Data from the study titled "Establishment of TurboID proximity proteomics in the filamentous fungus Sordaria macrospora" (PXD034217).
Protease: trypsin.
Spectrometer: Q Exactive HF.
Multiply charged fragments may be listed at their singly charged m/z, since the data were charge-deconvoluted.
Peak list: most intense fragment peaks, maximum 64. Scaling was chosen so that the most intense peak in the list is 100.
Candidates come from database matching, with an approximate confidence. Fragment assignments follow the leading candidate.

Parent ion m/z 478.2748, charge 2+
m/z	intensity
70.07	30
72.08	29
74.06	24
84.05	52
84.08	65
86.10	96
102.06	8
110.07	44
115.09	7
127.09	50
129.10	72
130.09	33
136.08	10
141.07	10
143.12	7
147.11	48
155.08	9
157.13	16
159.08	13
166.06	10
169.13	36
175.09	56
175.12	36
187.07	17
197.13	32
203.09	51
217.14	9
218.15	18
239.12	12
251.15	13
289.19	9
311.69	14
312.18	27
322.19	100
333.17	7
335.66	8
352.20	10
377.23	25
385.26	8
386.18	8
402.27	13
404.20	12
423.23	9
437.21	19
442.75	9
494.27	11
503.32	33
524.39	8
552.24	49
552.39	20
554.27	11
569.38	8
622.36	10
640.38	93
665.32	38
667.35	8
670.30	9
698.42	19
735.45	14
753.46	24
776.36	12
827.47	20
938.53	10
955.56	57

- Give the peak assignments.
  * 74.06 = Imm-T
* 84.08 = Imm-K-NH3
* 86.10 = Imm-L/I
* 110.07 = Imm-H
* 129.10 = y1-H2O+
* 130.09 = y1-NH3+
* 147.11 = y1+
* 175.09 = a2+
* 203.09 = b2+
* 218.15 = y2+
* 289.19 = y3+
* 311.69 = y6-H2O++
* 312.18 = y6-NH3++
* 352.20 = int(IHT)
* 377.23 = y7++
* 402.27 = y4+
* 423.23 = int(HTLA)
* 442.75 = y8++
* 503.32 = y5+
* 554.27 = b5+
* 622.36 = y6-H2O+
* 640.38 = y6+
* 667.35 = b6+
* 735.45 = y7-H2O+
* 753.46 = y7+

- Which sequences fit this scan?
  AMIHTLAAK
Match confidence: very high

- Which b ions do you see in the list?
  b2, b5 and b6.

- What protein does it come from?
  4-amino-5-hydroxymethyl-2-methylpyrimidine phosphate synthase (SMACR_07852, A0A8S8ZRN8), residues 63 to 71.

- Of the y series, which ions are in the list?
  y1, y2, y3, y4, y5, y6, y7 and y8.